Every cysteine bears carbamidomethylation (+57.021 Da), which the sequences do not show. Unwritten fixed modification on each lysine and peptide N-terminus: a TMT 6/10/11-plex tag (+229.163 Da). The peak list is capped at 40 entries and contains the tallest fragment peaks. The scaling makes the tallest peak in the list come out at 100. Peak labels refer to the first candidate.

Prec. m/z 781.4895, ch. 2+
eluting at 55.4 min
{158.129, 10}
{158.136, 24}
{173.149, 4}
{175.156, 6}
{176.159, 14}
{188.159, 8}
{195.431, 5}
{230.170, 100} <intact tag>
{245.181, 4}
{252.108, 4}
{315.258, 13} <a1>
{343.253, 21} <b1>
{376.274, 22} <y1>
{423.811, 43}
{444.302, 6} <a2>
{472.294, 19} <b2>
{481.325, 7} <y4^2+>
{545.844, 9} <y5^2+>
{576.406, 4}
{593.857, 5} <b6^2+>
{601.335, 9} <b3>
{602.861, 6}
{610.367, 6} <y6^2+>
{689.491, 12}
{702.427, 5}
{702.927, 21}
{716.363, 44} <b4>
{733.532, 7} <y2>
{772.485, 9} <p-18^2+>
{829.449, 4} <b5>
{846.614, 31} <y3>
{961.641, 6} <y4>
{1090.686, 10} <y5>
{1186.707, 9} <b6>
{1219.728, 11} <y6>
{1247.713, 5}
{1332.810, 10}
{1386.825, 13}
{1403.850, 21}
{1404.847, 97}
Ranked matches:
* LEEDLKK: 85%
* IEEDLKK: 15%
The I/L forms fit the peaks equally well.
Formula: C62[13C]12H127N12[15N]3O20
Intensity explained: 52%
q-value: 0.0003
Measured neutral mass: 1560.964 Da

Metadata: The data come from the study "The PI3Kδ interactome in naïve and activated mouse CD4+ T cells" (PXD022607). The sample was taken from Mus musculus. Sample conditions: material: CD4+ T cell blasts; extract: streptavidin affinity purification; mixed: p110δ-AviTag vs control pull-down, unstimulated vs TCR-stimulated. Enzyme used for proteolysis: trypsin. The instrument in this experiment was Q Exactive Plus; ions were fragmented by HCD.